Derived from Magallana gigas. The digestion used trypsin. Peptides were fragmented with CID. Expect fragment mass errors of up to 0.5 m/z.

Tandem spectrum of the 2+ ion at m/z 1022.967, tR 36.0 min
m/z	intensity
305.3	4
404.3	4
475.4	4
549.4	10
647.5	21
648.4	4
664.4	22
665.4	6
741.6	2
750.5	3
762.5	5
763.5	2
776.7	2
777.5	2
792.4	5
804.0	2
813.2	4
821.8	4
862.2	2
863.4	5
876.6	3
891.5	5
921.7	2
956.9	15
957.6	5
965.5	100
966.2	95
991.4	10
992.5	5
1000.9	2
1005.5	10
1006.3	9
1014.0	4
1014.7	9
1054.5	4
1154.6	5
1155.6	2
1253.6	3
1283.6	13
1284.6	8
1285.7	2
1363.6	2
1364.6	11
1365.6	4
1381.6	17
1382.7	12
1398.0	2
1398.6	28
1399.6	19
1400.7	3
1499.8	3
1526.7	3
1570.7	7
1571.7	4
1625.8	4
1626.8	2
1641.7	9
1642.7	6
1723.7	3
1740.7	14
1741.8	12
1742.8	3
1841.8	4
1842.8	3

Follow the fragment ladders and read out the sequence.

The precursor is at m/z 1022.967, its charge is 2+, and its neutral mass is 2043.919 Da.

In the y series, reading runs from the C-terminus and begins at water plus a proton (19.018):
y(n) 305.3: +286.3 = residues not identified by this step
y(n) 404.3: +99.0 = V
y(n) 475.4: +71.1 = A
y(n) 647.5: +172.1 = tentatively A + T, or D + G, order unknown
y(n) 762.5: +115.0 = D
y(n) 891.5: +129.0 = E
y(n) 1054.5: +163.0 = Y
y(n) 1253.6: +199.1 = tentatively A + K/Q, order unknown
From the end of the y ladder to the whole peptide (MH+): 791.3 = residues not identified by this step

Series: b; read from: N-terminus; start: a proton (1.007):
b(n) 549.4: +548.4 = residues not identified by this step
b(n) 664.4: +115.0 = D
b(n) 792.4: +128.0 = K/Q
b(n) 863.4: +71.0 = A
b(n) 991.4: +128.0 = K/Q
b(n) 1154.6: +163.2 = Y
b(n) 1283.6: +129.0 = E
b(n) 1398.6: +115.0 = D
b(n) 1499.8: +101.2 = T
b(n) 1570.7: +70.9 = A
b(n) 1641.7: +71.0 = A
b(n) 1740.7: +99.0 = V
b(n) 1841.8: +101.1 = T
Step from the final b ion to the whole peptide (MH+ - H2O): 185.1 = tentatively A + N, or G + K/Q, order unknown

Partial sequence: <gap 548.4>D(K/Q)A(K/Q)YEDTAAVT<gap 185.1>.

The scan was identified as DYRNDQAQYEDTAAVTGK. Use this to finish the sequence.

- DYRN: calculated 548.234, observed 548.4
- GK: calculated 185.116, observed 185.1
The peptide's calculated mass is 2043.913 Da.

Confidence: confident
Annotation:
305.3	y3
404.3	y4
475.4	y5
549.4	b4
647.5	y7
648.4	y7 M+1
664.4	b5
665.4	b5 M+1
762.5	y8
763.5	y8 M+1
792.4	b6
863.4	b7
891.5	y9
965.5	y17++
991.4	b8
992.5	b8 M+1
1014.0	p-H2O++
1054.5	y10
1154.6	b9
1155.6	b9 M+1
1253.6	y12
1283.6	b10
1284.6	b10 M+1
1363.6	y13-H2O
1364.6	y13-NH3
1365.6	y13-NH3 M+1
1381.6	y13 or b11-NH3
1398.6	b11
1399.6	b11 M+1
1499.8	b12
1570.7	b13
1571.7	b13 M+1
1641.7	b14
1642.7	b14 M+1
1723.7	b15-NH3
1740.7	b15
1741.8	b15 M+1
1841.8	b16
1842.8	b16 M+1